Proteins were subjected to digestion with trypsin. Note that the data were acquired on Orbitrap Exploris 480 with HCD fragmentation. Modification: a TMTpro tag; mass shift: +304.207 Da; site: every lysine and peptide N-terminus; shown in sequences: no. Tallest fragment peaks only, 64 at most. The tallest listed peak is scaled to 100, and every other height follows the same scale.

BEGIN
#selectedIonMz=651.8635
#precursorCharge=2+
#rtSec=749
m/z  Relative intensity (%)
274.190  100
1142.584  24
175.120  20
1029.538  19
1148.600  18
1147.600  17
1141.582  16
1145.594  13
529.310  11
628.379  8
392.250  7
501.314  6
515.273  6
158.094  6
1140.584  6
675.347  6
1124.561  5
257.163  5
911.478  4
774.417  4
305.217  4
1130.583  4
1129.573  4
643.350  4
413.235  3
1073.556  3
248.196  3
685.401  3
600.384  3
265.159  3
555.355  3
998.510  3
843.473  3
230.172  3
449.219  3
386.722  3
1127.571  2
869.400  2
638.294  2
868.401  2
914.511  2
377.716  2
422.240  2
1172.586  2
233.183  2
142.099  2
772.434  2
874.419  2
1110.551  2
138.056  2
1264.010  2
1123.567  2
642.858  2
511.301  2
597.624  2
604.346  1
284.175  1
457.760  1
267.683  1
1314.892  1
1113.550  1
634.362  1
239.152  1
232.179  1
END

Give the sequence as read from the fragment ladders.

Precursor m/z 651.8635, charge 2+, neutral mass 1301.712 Da.

y ions read from the C-terminal end; the starting point is water plus a proton (19.018):
y1 175.120: +156.102 = R
y2 274.190: +99.070 = V
y(n) 675.347: +401.157 = an unread stretch
y(n) 774.417: +99.070 = V
y(n) 911.478: +137.061 = H
Between the last y ion and the whole peptide (MH+): 391.24 = S with the terminal +304.21

b ions: N-terminus first, starting mass one proton (1.007):
b1 392.250: +391.243 = S with the terminal +304.21
b2 529.310: +137.060 = H
b3 628.379: +99.069 = V
b4 685.401: +57.022 = G
b5 772.434: +87.033 = S
b6 843.473: +71.039 = A
b7 914.511: +71.038 = A
b8 1029.538: +115.027 = D
Difference between MH+ less water and the last b ion: 255.17 = a gap that could be R + V

For the matched peptide, SHVGSAADVR, the calculated mass is 1301.701 Da.

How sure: 99%
Ions assigned:
158.094,y1-17
175.120,y1
257.163,y2-17
274.190,y2
305.217,tag ion
377.716,b5-18^2
386.722,b5^2
392.250,b1
413.235,b6-18^2
422.240,b6^2
457.760,b7^2
501.314,a2
511.301,b2-18
515.273,b8^2
529.310,b2
600.384,a3
628.379,b3
642.858,precursor-18^2
643.350,precursor-17^2
675.347,y7
685.401,b4
772.434,b5
774.417,y8
843.473,b6
911.478,y9
914.511,b7
1029.538,b8